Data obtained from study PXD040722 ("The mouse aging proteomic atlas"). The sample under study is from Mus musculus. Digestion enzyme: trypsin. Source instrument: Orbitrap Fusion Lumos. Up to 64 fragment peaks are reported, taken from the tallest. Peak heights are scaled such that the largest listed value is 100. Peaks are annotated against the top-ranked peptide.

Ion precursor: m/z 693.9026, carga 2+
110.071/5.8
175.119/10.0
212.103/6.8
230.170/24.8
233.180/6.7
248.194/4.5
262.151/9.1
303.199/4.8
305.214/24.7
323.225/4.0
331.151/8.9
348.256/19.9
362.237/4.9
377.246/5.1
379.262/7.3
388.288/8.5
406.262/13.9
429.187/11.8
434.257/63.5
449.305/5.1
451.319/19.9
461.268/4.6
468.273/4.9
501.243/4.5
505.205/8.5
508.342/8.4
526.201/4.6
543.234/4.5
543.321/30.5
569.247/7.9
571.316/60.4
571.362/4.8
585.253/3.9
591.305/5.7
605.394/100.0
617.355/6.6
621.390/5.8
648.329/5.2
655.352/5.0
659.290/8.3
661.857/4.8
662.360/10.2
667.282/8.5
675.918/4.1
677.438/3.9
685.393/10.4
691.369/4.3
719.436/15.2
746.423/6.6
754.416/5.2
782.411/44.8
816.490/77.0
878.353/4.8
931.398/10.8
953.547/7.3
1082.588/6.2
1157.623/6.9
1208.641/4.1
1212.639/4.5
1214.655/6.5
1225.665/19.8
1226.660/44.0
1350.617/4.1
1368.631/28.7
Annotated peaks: 451.319: y1 +K[TMTpro]; 508.342: y2 +G; 605.394: y3 +P; 719.436: y4 +N; 816.490: y5 +P; 953.547: y6 +H; 434.257: b1 +[TMTpro]-E; 571.316: b2 +H; 782.411: b4 +PN; 406.262: a1; 543.321: a2; 754.416: a4; 685.393: p-NH3(2+); 212.103: internal-PN; 110.071: H immonium; 305.214: whole tag
Rank 1: [TMTpro]-EHPNPGK[TMTpro] (prob. 0.99)
Mods: a TMTpro tag on the N-terminus and a TMTpro tag on K7
Molecular formula: C49[13C]14H101N13[15N]4O17
Error: -0.4 ppm
Matched intensity: 55%
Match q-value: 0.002
Observed mass: 1385.791 Da
Stretches of unproven order: none